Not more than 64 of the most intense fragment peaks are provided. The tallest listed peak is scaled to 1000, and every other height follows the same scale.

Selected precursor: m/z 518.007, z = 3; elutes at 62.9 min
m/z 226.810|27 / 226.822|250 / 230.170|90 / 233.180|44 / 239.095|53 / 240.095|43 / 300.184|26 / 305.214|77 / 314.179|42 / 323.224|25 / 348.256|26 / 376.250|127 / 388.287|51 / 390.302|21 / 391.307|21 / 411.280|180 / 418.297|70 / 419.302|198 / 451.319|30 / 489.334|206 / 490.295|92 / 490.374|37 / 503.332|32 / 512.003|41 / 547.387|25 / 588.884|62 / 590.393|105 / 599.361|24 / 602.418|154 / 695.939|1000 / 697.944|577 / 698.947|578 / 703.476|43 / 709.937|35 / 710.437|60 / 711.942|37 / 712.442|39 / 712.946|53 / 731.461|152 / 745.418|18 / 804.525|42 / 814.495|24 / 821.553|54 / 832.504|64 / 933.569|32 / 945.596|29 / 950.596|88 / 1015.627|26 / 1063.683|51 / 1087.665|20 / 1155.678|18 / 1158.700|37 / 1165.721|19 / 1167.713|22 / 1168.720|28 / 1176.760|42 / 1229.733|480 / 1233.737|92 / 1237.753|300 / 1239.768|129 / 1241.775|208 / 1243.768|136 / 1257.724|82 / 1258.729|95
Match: [TMTpro]-ALIETIK[TMTpro]R
Assignment confidence: high
Formula: C58[13C]14H128N14[15N]4O18; Calculated monoisotopic mass: 1551.0005 Da; Backbone bonds with an ion: 6 of 7; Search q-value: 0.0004; Protein match: Transcriptional regulator, LysR family (oxyR, Q6MJZ8); Observed mass: 1550.999 Da; Residues the ladder does not order: K7-R8
Peak assignments: b2 at 489.334 | y4²⁺ at 411.280 | b3 at 602.418 | b4 at 731.461 | b1 at 376.250 | y2-NH3 at 590.393 | y5 at 950.596 | whole tag at 305.214 | b5 at 832.504 | y7²⁺ at 588.884 | y4 at 821.553 | y6 at 1063.683 | y3-NH3 at 703.476 | y7 at 1176.760 | y4-NH3 at 804.525 | precursor-H2O³⁺ at 512.003 | y5-NH3 at 933.569 | b6 at 945.596 | a1 at 348.256 | b5-H2O at 814.495

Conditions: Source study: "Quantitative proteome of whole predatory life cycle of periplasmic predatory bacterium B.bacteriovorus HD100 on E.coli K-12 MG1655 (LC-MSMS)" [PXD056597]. The sample derives from Bdellovibrio bacteriovorus HD100. Sample conditions: strain: HD100 and K-12 MG1655; material: cell pellet; genotype: wild type; medium: Ca/HEPES buffer. Enzymatic digestion was performed using trypsin. The mass spectrometer used for acquisition was Orbitrap Fusion Lumos.